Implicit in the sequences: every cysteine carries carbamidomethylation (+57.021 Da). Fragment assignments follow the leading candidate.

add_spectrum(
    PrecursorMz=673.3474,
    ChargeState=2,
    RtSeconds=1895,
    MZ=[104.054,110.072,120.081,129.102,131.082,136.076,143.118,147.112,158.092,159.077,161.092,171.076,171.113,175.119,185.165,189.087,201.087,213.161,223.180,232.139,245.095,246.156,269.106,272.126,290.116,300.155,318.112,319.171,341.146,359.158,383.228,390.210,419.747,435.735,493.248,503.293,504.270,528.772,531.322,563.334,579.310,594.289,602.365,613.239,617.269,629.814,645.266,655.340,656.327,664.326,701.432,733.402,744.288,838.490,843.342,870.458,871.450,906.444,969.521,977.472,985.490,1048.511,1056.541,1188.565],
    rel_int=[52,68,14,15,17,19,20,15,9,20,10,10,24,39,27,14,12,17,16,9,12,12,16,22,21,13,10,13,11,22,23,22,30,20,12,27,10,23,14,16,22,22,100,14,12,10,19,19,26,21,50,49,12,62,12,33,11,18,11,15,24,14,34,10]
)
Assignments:
y1 +R	175.119
y2 +A	246.156
y5 +TAL	531.322
y6 +A	602.365
y7 +V	701.432
y8 +H	838.490
y8²⁺	419.747
y9 +M	969.521
y11²⁺ +TS	579.310
b2 +ST	189.087
b6	645.266
y1-NH3	158.092
b2-H2O	171.076
b3-H2O	272.126
b4-H2O	359.158
a2	161.092
a6	617.269
internal-VA-CO	143.118
internal-VA	171.113
internal-MH	269.106
immonium M	104.054
immonium H	110.072
Possible peptides:
  STTSMHVATALAR [firm, 99%]
PTMs: none | Chemical formula: C55H96N18O19S | Precursor error: -1.3 ppm | Explained intensity: 46% | Cleavages seen: 8 of 12 | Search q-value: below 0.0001 | From protein: Chromosome partitioning protein (Pden_3887, A1B8V9) | Position in protein: 17-29 | Observed mass: 1344.680 Da
Looks chimeric with: SAMADHMVIASGR, 2+, precursor 673.32. Ions: b2 159.077, y2 232.139, b3 290.116, y3 319.171, y4 390.210, y5 503.293, b6 613.239, y7 733.402, y8 870.458, y9 985.490

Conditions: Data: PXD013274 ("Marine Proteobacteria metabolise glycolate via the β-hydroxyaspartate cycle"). organism=Paracoccus denitrificans PD1222. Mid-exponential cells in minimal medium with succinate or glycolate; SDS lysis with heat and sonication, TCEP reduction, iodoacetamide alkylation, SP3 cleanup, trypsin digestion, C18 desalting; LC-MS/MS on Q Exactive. Conditions of this sample: strain: PD1222; material: cells; time: mid-exponential phase; extract: SDS lysate, tryptic peptides (SP3). Proteolysis: trypsin. Instrument used: Q Exactive.